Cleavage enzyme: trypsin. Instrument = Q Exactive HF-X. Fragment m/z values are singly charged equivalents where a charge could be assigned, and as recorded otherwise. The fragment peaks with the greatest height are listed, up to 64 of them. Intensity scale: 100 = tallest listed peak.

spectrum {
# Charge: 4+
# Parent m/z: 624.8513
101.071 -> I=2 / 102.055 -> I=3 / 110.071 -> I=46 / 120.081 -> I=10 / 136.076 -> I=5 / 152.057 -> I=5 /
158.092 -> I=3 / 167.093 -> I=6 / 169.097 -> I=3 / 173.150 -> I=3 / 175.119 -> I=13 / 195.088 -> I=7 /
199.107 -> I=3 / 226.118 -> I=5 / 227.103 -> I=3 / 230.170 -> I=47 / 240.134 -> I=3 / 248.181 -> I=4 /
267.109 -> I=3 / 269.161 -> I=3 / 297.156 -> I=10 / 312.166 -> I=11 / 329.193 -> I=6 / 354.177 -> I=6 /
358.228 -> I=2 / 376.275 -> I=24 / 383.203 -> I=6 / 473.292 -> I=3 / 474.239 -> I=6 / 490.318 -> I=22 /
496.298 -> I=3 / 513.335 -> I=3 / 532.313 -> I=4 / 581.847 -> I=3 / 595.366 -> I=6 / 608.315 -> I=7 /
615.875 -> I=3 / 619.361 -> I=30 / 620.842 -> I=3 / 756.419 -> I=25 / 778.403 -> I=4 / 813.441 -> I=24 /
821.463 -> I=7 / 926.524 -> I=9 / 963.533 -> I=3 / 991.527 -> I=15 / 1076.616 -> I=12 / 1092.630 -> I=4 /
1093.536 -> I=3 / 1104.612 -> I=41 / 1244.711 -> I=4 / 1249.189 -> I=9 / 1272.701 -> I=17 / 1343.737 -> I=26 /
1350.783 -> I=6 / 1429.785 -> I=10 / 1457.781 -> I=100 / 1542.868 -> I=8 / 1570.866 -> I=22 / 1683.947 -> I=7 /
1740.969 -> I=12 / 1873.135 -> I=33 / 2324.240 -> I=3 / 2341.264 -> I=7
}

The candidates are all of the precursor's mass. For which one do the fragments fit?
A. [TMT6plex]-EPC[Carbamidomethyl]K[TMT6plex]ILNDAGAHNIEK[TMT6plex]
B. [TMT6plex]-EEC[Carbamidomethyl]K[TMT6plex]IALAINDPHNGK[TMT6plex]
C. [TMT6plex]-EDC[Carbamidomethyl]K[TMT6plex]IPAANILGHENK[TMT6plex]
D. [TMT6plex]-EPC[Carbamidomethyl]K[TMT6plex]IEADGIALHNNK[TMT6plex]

Choice C, [TMT6plex]-EDC[Carbamidomethyl]K[TMT6plex]IPAANILGHENK[TMT6plex]. b and y ions matched to peaks: 1 for A, 1 for B, 15 for C and 2 for D.

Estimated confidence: 99%
Identified fragments: y1+ +K[TMT6plex] = 376.275 | y2+ +N = 490.318 | y3+ +E = 619.361 | y4+ +H = 756.419 | y5+ +G = 813.441 | y6+ +L = 926.524 | b2+ +[TMT6plex]-ED = 474.239 | b4+ +C[Carbamidomethyl]K[TMT6plex] = 991.527 | b5+ +I = 1104.612 | b7+ +PA = 1272.701 | b8+ +A = 1343.737 | b9+ +N = 1457.781 | b10+ +I = 1570.866 | b11+ +L = 1683.947 | b12+ +G = 1740.969 | y2-NH3+ = 473.292 | a4+ = 963.533 | a5+ = 1076.616 | a7+ = 1244.711 | a9+ = 1429.785 | a10+ = 1542.868 | internal GH-CO = 167.093 | internal PA = 169.097 | internal GH = 195.088 | internal PAA = 240.134 | internal HE = 267.109 | internal PAAN = 354.177 | imm E = 102.055 | imm H = 110.071 | whole tag = 230.170